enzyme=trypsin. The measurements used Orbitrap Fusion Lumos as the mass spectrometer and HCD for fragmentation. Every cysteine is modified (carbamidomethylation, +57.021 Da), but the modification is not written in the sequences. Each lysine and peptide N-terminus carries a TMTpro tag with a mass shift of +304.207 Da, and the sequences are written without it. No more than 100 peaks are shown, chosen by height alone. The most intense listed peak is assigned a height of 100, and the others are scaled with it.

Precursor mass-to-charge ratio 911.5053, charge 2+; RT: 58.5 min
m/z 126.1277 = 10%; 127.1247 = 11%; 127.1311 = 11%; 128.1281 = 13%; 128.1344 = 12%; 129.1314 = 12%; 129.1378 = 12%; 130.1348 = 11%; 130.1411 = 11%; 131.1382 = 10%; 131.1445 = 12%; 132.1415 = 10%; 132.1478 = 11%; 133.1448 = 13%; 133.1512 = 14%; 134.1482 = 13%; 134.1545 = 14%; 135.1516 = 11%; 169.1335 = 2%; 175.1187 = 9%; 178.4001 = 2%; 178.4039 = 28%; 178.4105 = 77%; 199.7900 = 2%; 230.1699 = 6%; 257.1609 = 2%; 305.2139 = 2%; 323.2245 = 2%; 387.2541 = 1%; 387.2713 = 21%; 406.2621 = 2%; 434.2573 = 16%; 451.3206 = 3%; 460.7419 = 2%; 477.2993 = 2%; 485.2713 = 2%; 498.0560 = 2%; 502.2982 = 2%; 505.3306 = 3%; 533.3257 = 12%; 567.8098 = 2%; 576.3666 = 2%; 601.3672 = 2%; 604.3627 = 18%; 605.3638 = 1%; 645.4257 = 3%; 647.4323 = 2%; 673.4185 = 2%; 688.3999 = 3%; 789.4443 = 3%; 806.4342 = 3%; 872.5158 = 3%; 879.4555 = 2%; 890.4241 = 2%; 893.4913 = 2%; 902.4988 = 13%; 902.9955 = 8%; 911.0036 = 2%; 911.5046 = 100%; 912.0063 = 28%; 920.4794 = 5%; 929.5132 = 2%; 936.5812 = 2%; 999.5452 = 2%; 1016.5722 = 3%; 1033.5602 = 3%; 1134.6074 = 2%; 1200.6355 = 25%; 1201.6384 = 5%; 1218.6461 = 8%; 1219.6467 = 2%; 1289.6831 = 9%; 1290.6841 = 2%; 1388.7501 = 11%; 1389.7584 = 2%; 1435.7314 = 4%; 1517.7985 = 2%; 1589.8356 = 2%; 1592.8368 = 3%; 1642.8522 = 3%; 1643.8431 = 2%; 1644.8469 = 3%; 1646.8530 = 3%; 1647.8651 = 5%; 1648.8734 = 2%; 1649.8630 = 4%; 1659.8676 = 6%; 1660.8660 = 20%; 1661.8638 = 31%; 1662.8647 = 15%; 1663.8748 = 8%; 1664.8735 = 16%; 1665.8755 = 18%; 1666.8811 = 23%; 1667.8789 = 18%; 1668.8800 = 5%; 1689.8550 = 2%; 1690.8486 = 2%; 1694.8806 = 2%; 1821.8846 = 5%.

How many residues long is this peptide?
13 residues.

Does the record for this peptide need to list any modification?
Yes, the peptide has oxidation on W4.

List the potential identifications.
EVAW(+15.99)NLTSVDLVR, highly likely, 90%

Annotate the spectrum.
126.1277 = reporter ion; 127.1247 = reporter ion; 127.1311 = reporter ion; 128.1281 = reporter ion; 128.1344 = reporter ion; 129.1314 = reporter ion; 129.1378 = reporter ion; 130.1348 = reporter ion; 130.1411 = reporter ion; 131.1382 = reporter ion; 131.1445 = reporter ion; 132.1415 = reporter ion; 132.1478 = reporter ion; 133.1448 = reporter ion; 133.1512 = reporter ion; 134.1482 = reporter ion; 134.1545 = reporter ion; 135.1516 = reporter ion; 175.1187 = y1+; 257.1609 = y2-NH3+; 305.2139 = cleaved tag; 387.2713 = y3+; 406.2621 = a1+; 434.2573 = b1+; 485.2713 = y4-NH3+; 502.2982 = y4+; 505.3306 = a2+; 533.3257 = b2+; 576.3666 = a3+; 601.3672 = y5+; 604.3627 = b3+; 605.3638 = b3+ 13C; 688.3999 = y6+; 789.4443 = y7+; 806.4342 = b4+; 902.4988 = p-H2O++; 902.9955 = p-H2O++ 13C; 911.5046 = p++; 912.0063 = p++ 13C; 920.4794 = b5+; 999.5452 = y9-NH3+; 1016.5722 = y9+; 1033.5602 = b6+; 1134.6074 = b7+; 1200.6355 = y10-H2O+; 1201.6384 = y10-H2O+ 13C; 1218.6461 = y10+; 1219.6467 = y10+ 13C; 1289.6831 = y11+; 1290.6841 = y11+ 13C; 1388.7501 = y12+; 1389.7584 = y12+ 13C; 1435.7314 = b10+

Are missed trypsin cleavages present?
Zero missed sites.

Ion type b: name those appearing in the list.
b1, b2, b3, b4, b5, b6, b7 and b10.

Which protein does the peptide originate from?
Peroxisomal acyl-coenzyme A oxidase 1 (ACOX1, Q15067), residues 513 to 525.